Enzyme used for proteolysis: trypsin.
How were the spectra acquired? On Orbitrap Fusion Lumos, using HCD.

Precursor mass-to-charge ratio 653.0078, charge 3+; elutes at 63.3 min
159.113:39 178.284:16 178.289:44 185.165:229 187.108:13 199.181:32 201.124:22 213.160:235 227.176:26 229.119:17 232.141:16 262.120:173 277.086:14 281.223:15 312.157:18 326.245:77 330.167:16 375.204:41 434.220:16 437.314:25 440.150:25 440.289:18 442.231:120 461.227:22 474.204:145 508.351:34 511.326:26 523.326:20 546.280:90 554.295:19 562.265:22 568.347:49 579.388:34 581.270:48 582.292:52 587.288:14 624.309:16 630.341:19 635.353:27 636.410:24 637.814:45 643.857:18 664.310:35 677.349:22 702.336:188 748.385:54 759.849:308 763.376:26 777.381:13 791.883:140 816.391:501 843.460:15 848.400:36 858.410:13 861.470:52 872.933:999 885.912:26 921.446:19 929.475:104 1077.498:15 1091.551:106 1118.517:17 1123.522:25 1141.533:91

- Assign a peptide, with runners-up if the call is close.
  VLLIDERPEEVTEMQR
Reliability: secure, 99%
Runners-up: none found

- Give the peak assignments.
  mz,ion
185.165,a2
199.181,internal-LL-28
201.124,internal-VT
213.160,b2
227.176,internal-LL
229.119,internal-ID
312.157,internal-EVT-18
326.245,b3
330.167,internal-EVT
434.220,y3
582.292,y14(3+)
637.814,y10(2+)
664.310,y5
702.336,y11(2+)
759.849,y12(2+)
763.376,y6
816.391,y13(2+)
872.933,y14(2+)
929.475,y15(2+)
1118.517,y9